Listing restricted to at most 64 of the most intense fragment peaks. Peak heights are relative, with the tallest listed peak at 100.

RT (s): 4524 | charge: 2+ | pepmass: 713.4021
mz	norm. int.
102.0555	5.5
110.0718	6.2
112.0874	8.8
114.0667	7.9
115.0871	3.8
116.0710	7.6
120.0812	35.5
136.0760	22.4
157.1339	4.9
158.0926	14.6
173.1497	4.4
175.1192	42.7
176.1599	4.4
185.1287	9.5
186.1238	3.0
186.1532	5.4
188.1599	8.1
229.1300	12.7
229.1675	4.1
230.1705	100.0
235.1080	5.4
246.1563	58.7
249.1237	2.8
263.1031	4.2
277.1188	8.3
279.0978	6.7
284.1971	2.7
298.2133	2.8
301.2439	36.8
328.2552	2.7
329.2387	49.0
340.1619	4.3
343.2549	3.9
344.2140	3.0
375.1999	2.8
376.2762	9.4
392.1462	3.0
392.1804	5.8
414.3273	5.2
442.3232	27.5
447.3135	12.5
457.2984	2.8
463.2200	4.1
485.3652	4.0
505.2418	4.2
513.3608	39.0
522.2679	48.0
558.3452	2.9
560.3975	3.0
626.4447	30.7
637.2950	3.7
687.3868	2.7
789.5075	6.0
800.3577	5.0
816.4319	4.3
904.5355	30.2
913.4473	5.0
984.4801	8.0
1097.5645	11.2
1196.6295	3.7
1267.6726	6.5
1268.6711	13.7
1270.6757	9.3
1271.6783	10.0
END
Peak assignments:
175.12 y1 +R
246.16 y2 +A
375.20 y3 +E
522.27 y4 +F
637.30 y5 +D
800.36 y6 +Y
913.45 y7 +L
984.48 y8 +A
1097.56 y9 +I
329.24 b1 +(tmt)-V
442.32 b2 +I
513.36 b3 +A
626.44 b4 +L
789.51 b5 +Y
904.54 b6 +D
158.09 y1-NH3
229.13 y2-NH3
505.24 y4-NH3
301.24 a1
414.33 a2
485.37 a3
157.13 internal IA-CO
185.13 internal IA
235.11 internal DF-CO
249.12 internal FE-CO
263.10 internal DF
277.12 internal FE
279.10 internal YD
298.21 internal IAL
392.15 internal DFE
392.18 internal LYD
463.22 internal ALYD
102.06 imm(E)
112.09 imm(R-NH3)
120.08 imm(F)
136.08 imm(Y)
230.17 tag ion
Proposed sequence: (tmt)-VIALYDFEAR
Certainty: high
Modifications: a TMT 6/10/11-plex tag on the N-terminus | Calculated mass: 1424.7867 Da | Intensity explained: 82% | Cleavages seen: 9 of 9 | From protein: Spectrin alpha chain, erythrocytic 1 (Spta1, P08032) | Residues: 980-989 | Taxon: Mus musculus

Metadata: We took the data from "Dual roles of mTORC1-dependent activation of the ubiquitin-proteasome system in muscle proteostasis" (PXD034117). Species of origin: Mus musculus. The sample: material: skeletal muscle. Protease: trypsin. These spectra were measured on Q Exactive HF.